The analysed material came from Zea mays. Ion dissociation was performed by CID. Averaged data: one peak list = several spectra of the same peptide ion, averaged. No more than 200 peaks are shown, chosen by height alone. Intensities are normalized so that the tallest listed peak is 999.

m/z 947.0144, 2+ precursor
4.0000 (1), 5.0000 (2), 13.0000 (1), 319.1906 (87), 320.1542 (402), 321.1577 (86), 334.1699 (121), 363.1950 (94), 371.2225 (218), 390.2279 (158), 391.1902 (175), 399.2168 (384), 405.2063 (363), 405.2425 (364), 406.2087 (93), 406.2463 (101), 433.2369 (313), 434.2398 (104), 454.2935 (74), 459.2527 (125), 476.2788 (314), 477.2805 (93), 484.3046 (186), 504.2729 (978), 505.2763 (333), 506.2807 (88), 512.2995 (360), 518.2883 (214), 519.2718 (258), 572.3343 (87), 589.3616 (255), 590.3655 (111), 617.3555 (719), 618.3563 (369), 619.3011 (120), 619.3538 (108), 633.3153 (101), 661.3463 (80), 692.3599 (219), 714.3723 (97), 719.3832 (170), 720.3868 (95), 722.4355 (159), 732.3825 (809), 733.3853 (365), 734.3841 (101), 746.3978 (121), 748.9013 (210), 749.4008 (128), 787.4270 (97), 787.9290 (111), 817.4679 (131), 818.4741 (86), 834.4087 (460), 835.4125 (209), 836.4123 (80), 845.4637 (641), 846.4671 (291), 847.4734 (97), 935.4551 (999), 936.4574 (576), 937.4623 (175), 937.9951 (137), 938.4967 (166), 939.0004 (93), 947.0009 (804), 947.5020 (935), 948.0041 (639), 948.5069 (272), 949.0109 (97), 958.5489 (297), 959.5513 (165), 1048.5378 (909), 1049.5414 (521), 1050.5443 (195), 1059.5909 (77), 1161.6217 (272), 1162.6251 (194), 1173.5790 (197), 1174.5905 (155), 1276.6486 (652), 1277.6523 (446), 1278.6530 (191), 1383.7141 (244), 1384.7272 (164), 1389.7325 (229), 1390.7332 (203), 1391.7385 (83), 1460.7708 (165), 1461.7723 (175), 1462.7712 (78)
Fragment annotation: {"319.1906": "y3 +ATK", "390.2279": "y4 +A", "519.2718": "y5 +E", "719.3832": "y7 +TV", "834.4087": "y8 +D", "935.4551": "y9 +T", "1048.5378": "y10 +L", "1161.6217": "y11 +I", "1276.6486": "y12 +D", "1389.7325": "y13 +I", "1460.7708": "y14 +A", "787.4270": "y15++ +I", "320.1542": "b3 +VGY", "433.2369": "b4 +I", "504.2729": "b5 +A", "617.3555": "b6 +I", "732.3825": "b7 +D", "845.4637": "b8 +I", "958.5489": "b9 +L", "1059.5909": "b10 +T", "714.3723": "b7-H2O", "405.2425": "a4", "476.2788": "a5", "589.3616": "a6", "817.4679": "a8", "937.9951": "p-H2O++", "947.0009": "p++", "334.1699": "int(GYI)", "405.2063": "int(GYIA)", "321.1577": "b3 M+1", "406.2087": "int(GYIA) M+1", "406.2463": "a4 M+1", "434.2398": "b4 M+1", "477.2805": "a5 M+1", "505.2763": "b5 M+1", "506.2807": "b5 M+2", "590.3655": "a6 M+1", "618.3563": "b6 M+1", "619.3538": "b6 M+2", "720.3868": "y7 M+1", "733.3853": "b7 M+1", "734.3841": "b7 M+2", "787.9290": "y15++ M+1", "818.4741": "a8 M+1", "835.4125": "y8 M+1", "836.4123": "y8 M+2", "846.4671": "b8 M+1", "847.4734": "b8 M+2", "936.4574": "y9 M+1", "937.4623": "y9 M+2", "938.4967": "p-H2O++ M+1", "939.0004": "p-H2O++ M+2", "947.5020": "p++ M+1", "948.0041": "p++ M+2", "948.5069": "p++ M+3", "959.5513": "b9 M+1", "1049.5414": "y10 M+1", "1050.5443": "y10 M+2", "1162.6251": "y11 M+1", "1277.6523": "y12 M+1", "1278.6530": "y12 M+2", "1390.7332": "y13 M+1", "1391.7385": "y13 M+2", "1461.7723": "y14 M+1", "1462.7712": "y14 M+2"}
Peptide candidates:
  VGYIAIDILTDTVEAATK 99%
Mods: none
Elemental formula: C85H141N19O29
Theoretical neutral mass: 1892.0143 Da
Bonds covered: 12 of 17
Order not shown by the fragments: V1-Y3, T12-V13, A16-K18